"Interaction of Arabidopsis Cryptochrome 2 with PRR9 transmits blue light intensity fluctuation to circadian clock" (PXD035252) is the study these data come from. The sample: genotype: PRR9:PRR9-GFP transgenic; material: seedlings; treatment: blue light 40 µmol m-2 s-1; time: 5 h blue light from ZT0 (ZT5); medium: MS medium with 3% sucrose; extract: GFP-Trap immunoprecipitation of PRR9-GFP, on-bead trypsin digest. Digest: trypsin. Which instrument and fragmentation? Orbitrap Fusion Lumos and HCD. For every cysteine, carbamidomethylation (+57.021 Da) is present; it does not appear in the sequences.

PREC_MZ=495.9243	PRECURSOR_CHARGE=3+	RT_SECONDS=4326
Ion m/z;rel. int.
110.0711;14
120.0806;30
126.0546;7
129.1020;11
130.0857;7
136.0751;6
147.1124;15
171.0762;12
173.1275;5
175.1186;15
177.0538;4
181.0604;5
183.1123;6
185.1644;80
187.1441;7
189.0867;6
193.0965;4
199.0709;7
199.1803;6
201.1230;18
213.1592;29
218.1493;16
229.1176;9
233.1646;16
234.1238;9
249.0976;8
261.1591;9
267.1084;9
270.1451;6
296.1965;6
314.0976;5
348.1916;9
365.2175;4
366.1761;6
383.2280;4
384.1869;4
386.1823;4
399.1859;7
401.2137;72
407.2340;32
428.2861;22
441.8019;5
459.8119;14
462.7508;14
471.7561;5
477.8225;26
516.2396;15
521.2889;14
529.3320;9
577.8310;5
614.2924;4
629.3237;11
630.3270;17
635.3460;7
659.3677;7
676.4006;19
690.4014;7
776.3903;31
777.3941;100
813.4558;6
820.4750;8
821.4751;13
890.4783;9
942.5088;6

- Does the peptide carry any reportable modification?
  Nope.

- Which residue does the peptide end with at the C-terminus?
  K (lysine).

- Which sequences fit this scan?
  ESDLVEHFTPLAK - 0.99

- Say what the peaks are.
  Imm-H 110.07
Imm-F 120.08
y1-H2O+ 129.10
y1-NH3+ 130.09
y1+ 147.11
a2+ 189.09
b2-H2O+ 199.07
y2-NH3+ 201.12
y2+ 218.15
b3-H2O+ 314.10
internal VEH 366.18
internal TPLA 383.23
internal HFT 386.18
y7++ 407.23
y4+ 428.29
y8-H2O++ 462.75
y8++ 471.76
y9++ 521.29
y5+ 529.33
y10++ 577.83
y11++ 635.35
y6+ 676.40
y7+ 813.46
y8+ 942.51

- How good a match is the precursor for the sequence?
  theoretical_mz=495.9243; error=0.0 ppm.

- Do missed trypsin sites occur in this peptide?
  No missed cleavages.

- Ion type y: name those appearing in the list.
  y1, y2, y4, y5, y6, y7, y8, y9, y10 and y11.